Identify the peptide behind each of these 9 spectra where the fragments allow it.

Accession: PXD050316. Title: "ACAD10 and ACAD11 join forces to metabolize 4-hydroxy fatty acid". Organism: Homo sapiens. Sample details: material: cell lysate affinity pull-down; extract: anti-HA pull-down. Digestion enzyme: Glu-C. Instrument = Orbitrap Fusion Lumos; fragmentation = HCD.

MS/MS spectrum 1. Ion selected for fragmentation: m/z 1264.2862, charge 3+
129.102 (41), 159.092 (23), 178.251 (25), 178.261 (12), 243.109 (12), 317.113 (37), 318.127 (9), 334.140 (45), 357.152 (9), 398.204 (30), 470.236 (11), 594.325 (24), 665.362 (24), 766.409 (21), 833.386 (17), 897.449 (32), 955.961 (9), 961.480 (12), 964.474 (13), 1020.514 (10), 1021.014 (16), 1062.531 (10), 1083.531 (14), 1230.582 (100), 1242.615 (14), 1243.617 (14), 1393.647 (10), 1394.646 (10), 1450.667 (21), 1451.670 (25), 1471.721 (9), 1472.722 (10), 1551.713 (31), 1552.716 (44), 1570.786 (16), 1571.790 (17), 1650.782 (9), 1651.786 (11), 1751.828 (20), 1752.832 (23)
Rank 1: VVKPATMSNNAETQVNQNITVTGYPGDKPVATMWE, 90%
Modifications: none
Monoisotopic mass: 3789.8342 Da
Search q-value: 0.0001
Fragment ions:
129.102 41 ?
159.092 23 imm. W
178.251 25 ?
178.261 12 ?
243.109 12 int NQ
317.113 37 ?
318.127 9 int MW
334.140 45 y2
357.152 9 int NQN
398.204 30 int PGDK
470.236 11 int QVNQ
594.325 24 int PGDKPV
665.362 24 ?
766.409 21 ?
833.386 17 y7
897.449 32 ?
955.961 9 ?
961.480 12 y8
964.474 13 ?
1020.514 10 b19^2+
1021.014 16 b19^2+ iso1
1062.531 10 b20-NH3^2+
1083.531 14 ?
1230.582 100 y11
1242.615 14 b12
1243.617 14 b12 iso1
1393.647 10 y12
1394.646 10 y12 iso1
1450.667 21 y13
1451.670 25 y13 iso1
1471.721 9 b14
1472.722 10 b14 iso1
1551.713 31 y14
1552.716 44 y14 iso1
1570.786 16 b15
1571.790 17 b15 iso1
1650.782 9 y15
1651.786 11 y15 iso1
1751.828 20 y16
1752.832 23 y16 iso1

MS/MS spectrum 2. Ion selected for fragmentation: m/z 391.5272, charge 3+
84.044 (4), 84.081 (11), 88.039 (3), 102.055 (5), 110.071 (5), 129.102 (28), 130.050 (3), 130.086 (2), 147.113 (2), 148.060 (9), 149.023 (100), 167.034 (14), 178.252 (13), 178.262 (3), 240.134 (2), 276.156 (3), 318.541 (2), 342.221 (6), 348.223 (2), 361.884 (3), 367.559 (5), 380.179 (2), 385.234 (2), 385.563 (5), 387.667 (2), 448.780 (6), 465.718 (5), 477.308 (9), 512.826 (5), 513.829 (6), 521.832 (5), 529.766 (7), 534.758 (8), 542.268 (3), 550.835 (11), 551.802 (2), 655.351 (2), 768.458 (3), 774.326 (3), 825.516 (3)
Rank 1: NKRPEEDRE, 90%
Modifications: none
Monoisotopic mass: 1171.5582 Da
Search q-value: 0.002
Fragment ions:
84.044 4 imm. E-H2O
84.081 11 imm. K-NH3
88.039 3 imm. D
102.055 5 imm. E
110.071 5 ?
129.102 28 ?
130.050 3 y1-H2O
130.086 2 ?
147.113 2 ?
148.060 9 y1
149.023 100 ?
167.034 14 ?
178.252 13 ?
178.262 3 ?
240.134 2 ?
276.156 3 ?
318.541 2 ?
342.221 6 ?
348.223 2 ?
361.884 3 ?
367.559 5 ?
380.179 2 ?
385.234 2 ?
385.563 5 ?
387.667 2 y6^2+
448.780 6 ?
465.718 5 y7^2+
477.308 9 ?
512.826 5 ?
513.829 6 ?
521.832 5 ?
529.766 7 y8^2+
534.758 8 ?
542.268 3 ?
550.835 11 ?
551.802 2 ?
655.351 2 ?
768.458 3 ?
774.326 3 y6
825.516 3 ?

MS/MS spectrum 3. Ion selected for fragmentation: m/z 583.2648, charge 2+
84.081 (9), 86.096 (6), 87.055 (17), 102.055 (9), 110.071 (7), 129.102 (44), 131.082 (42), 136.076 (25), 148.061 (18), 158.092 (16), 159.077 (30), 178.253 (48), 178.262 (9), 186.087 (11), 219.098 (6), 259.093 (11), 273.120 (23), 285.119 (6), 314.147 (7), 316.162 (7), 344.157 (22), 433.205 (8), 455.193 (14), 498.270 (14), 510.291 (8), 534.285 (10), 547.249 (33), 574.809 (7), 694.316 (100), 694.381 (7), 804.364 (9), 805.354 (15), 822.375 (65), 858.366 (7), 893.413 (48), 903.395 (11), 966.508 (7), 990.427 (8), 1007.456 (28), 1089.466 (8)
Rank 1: SANAQFNREE, 99%
Modifications: none
Monoisotopic mass: 1164.5160 Da
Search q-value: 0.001
Fragment ions:
84.081 9 ?
86.096 6 ?
87.055 17 imm. N
102.055 9 imm. E
110.071 7 ?
129.102 44 ?
131.082 42 a2
136.076 25 ?
148.061 18 y1
158.092 16 int AN-CO
159.077 30 b2
178.253 48 ?
178.262 9 ?
186.087 11 int AN
219.098 6 ?
259.093 11 y2-H2O
273.120 23 b3
285.119 6 ?
314.147 7 int NAQ
316.162 7 a4
344.157 22 b4
433.205 8 y3
455.193 14 b5-NH3
498.270 14 ?
510.291 8 ?
534.285 10 ?
547.249 33 y4
574.809 7 ?
694.316 100 y5
694.381 7 ?
804.364 9 y6-H2O
805.354 15 y6-NH3
822.375 65 y6
858.366 7 ?
893.413 48 y7
903.395 11 ?
966.508 7 ?
990.427 8 y8-NH3
1007.456 28 y8
1089.466 8 ?

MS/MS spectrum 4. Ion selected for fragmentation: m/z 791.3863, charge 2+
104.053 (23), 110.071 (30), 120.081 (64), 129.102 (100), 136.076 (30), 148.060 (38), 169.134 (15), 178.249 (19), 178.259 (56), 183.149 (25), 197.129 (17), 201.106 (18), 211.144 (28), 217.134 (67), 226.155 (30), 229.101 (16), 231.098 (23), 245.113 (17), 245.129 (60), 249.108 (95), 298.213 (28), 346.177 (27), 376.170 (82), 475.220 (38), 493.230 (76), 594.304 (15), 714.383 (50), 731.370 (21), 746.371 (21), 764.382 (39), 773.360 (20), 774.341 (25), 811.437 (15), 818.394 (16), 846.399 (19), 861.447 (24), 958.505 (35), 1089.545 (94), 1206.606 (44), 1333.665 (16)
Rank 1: MPFPKYPVEPFTE, 99%
Modifications: none
Monoisotopic mass: 1580.7585 Da
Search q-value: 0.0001
Fragment ions:
104.053 23 imm. M
110.071 30 ?
120.081 64 imm. F
129.102 100 ?
136.076 30 imm. Y
148.060 38 y1
169.134 15 int PV-CO
178.249 19 ?
178.259 56 ?
183.149 25 ?
197.129 17 int PV
201.106 18 a2
211.144 28 ?
217.134 67 int PF-CO
226.155 30 int PK
229.101 16 b2
231.098 23 y2-H2O
245.113 17 ?
245.129 60 int PF
249.108 95 y2
298.213 28 ?
346.177 27 int PFT
376.170 82 b3
475.220 38 y4-H2O
493.230 76 y4
594.304 15 ?
714.383 50 int PKYPVE
731.370 21 ?
746.371 21 b6-H2O
764.382 39 b6
773.360 20 ?
774.341 25 ?
811.437 15 ?
818.394 16 y7
846.399 19 ?
861.447 24 ?
958.505 35 ?
1089.545 94 b9
1206.606 44 y10
1333.665 16 b11

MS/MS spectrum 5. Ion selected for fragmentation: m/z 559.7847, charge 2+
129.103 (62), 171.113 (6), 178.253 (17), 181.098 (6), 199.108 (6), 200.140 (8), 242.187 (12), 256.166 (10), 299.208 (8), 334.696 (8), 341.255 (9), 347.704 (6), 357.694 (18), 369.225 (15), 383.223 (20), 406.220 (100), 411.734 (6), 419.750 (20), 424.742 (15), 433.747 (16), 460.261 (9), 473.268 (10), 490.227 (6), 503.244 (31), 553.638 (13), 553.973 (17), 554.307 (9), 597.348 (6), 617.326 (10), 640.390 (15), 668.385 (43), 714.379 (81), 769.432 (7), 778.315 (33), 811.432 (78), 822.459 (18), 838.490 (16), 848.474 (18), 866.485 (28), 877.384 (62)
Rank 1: IKVC[Carbamidomethyl]QGERE, 99%
Modifications: carbamidomethylation on C4
Monoisotopic mass: 1117.5550 Da
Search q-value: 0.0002
Fragment ions:
129.103 62 ?
171.113 6 ?
178.253 17 ?
181.098 6 ?
199.108 6 ?
200.140 8 ?
242.187 12 b2
256.166 10 ?
299.208 8 ?
334.696 8 ?
341.255 9 b3
347.704 6 ?
357.694 18 ?
369.225 15 ?
383.223 20 ?
406.220 100 ?
411.734 6 ?
419.750 20 ?
424.742 15 ?
433.747 16 ?
460.261 9 ?
473.268 10 ?
490.227 6 y4
503.244 31 y8^2+
553.638 13 ?
553.973 17 ?
554.307 9 ?
597.348 6 ?
617.326 10 ?
640.390 15 ?
668.385 43 ?
714.379 81 ?
769.432 7 ?
778.315 33 y6
811.432 78 ?
822.459 18 ?
838.490 16 ?
848.474 18 ?
866.485 28 ?
877.384 62 y7

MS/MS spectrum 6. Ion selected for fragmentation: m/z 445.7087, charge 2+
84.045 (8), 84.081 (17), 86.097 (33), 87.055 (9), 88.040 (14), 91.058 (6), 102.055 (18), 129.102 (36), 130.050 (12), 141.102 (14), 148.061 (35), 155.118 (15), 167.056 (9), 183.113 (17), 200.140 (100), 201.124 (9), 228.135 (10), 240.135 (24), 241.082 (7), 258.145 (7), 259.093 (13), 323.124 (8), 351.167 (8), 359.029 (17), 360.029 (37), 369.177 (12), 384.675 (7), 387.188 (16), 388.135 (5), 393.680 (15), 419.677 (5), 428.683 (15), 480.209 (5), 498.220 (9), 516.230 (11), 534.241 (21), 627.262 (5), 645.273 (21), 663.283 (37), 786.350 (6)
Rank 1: NIEKEEE, 80% or LNEKEEE, 15%
More than one sequence is compatible with the scan.
Fragment ions, assuming the first:
84.045 8 imm. E-H2O
84.081 17 imm. K-NH3
86.097 33 imm. L/I
87.055 9 a1
88.040 14 ?
91.058 6 ?
102.055 18 imm. E
129.102 36 ?
130.050 12 y1-H2O
141.102 14 ?
148.061 35 y1
155.118 15 ?
167.056 9 ?
183.113 17 ?
200.140 100 a2
201.124 9 ?
228.135 10 b2
240.135 24 int EK-H2O
241.082 7 ?
258.145 7 int EK
259.093 13 y2-H2O
323.124 8 ?
351.167 8 ?
359.029 17 ?
360.029 37 ?
369.177 12 int EKE-H2O
384.675 7 ?
387.188 16 int EKE
388.135 5 y3-H2O
393.680 15 ?
419.677 5 ?
428.683 15 ?
480.209 5 ?
498.220 9 ?
516.230 11 y4-H2O
534.241 21 y4
627.262 5 ?
645.273 21 y5-H2O
663.283 37 y5
786.350 6 ?

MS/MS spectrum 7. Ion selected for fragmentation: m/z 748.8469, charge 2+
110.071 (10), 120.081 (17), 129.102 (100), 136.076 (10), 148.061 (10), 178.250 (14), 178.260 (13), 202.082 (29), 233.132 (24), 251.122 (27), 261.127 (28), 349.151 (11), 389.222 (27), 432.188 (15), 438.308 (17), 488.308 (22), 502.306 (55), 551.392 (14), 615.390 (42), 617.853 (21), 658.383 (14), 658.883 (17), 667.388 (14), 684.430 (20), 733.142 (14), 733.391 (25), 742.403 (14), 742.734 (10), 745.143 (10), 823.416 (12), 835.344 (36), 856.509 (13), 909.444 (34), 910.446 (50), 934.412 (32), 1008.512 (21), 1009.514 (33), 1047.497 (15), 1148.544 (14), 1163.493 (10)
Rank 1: SNFTLVGDDGTNKE, 90%
Modifications: none
Monoisotopic mass: 1495.6791 Da
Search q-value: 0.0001
Fragment ions:
110.071 10 ?
120.081 17 imm. F
129.102 100 ?
136.076 10 ?
148.061 10 y1
178.250 14 ?
178.260 13 ?
202.082 29 b2
233.132 24 ?
251.122 27 ?
261.127 28 ?
349.151 11 b3
389.222 27 ?
432.188 15 b4-H2O
438.308 17 ?
488.308 22 ?
502.306 55 ?
551.392 14 ?
615.390 42 ?
617.853 21 ?
658.383 14 ?
658.883 17 ?
667.388 14 ?
684.430 20 ?
733.142 14 ?
733.391 25 ?
742.403 14 ?
742.734 10 ?
745.143 10 ?
823.416 12 ?
835.344 36 y8
856.509 13 ?
909.444 34 ?
910.446 50 ?
934.412 32 y9
1008.512 21 ?
1009.514 33 ?
1047.497 15 y10
1148.544 14 y11
1163.493 10 ?

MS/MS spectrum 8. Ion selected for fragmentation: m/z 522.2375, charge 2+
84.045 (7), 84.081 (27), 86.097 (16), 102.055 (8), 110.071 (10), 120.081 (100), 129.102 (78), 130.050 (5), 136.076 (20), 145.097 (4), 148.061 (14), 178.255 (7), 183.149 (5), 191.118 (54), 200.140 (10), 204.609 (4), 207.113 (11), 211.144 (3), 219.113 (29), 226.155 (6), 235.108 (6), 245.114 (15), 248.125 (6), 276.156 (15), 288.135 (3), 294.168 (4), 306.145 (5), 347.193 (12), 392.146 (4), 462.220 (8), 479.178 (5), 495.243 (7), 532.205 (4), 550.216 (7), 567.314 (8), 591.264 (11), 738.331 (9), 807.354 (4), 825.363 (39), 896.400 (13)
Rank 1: FASFEDAKE, 99%
Modifications: none
Monoisotopic mass: 1042.4607 Da
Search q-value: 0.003
Fragment ions:
84.045 7 imm. E-H2O
84.081 27 imm. K-NH3
86.097 16 ?
102.055 8 imm. E
110.071 10 ?
120.081 100 imm. F
129.102 78 ?
130.050 5 y1-H2O
136.076 20 ?
145.097 4 ?
148.061 14 y1
178.255 7 ?
183.149 5 ?
191.118 54 a2
200.140 10 int AK
204.609 4 ?
207.113 11 int SF-CO
211.144 3 ?
219.113 29 b2
226.155 6 ?
235.108 6 int SF
245.114 15 ?
248.125 6 ?
276.156 15 y2
288.135 3 b3-H2O
294.168 4 ?
306.145 5 b3
347.193 12 y3
392.146 4 int FED
462.220 8 y4
479.178 5 int SFED
495.243 7 ?
532.205 4 ?
550.216 7 ?
567.314 8 ?
591.264 11 y5
738.331 9 y6
807.354 4 y7-H2O
825.363 39 y7
896.400 13 ?

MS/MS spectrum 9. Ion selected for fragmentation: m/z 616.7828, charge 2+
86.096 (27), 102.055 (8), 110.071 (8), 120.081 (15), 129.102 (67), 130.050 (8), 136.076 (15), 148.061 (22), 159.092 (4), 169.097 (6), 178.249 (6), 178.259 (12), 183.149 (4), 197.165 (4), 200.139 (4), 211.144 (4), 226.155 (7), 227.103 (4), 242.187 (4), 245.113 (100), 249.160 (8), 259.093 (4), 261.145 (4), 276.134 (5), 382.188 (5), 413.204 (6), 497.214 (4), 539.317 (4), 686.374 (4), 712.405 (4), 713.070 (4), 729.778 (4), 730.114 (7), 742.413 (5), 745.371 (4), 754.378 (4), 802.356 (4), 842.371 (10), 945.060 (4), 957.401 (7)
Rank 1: FQGEWTAPAPE, 90%
Modifications: none
Monoisotopic mass: 1231.5510 Da
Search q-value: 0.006
Fragment ions:
86.096 27 ?
102.055 8 imm. E
110.071 8 ?
120.081 15 imm. F
129.102 67 ?
130.050 8 y1-H2O
136.076 15 ?
148.061 22 y1
159.092 4 imm. W
169.097 6 ?
178.249 6 ?
178.259 12 ?
183.149 4 ?
197.165 4 ?
200.139 4 ?
211.144 4 ?
226.155 7 ?
227.103 4 y2-H2O
242.187 4 ?
245.113 100 y2
249.160 8 ?
259.093 4 ?
261.145 4 ?
276.134 5 b2
382.188 5 ?
413.204 6 y4
497.214 4 ?
539.317 4 ?
686.374 4 ?
712.405 4 ?
713.070 4 ?
729.778 4 ?
730.114 7 ?
742.413 5 ?
745.371 4 ?
754.378 4 ?
802.356 4 b7-H2O
842.371 10 ?
945.060 4 ?
957.401 7 ?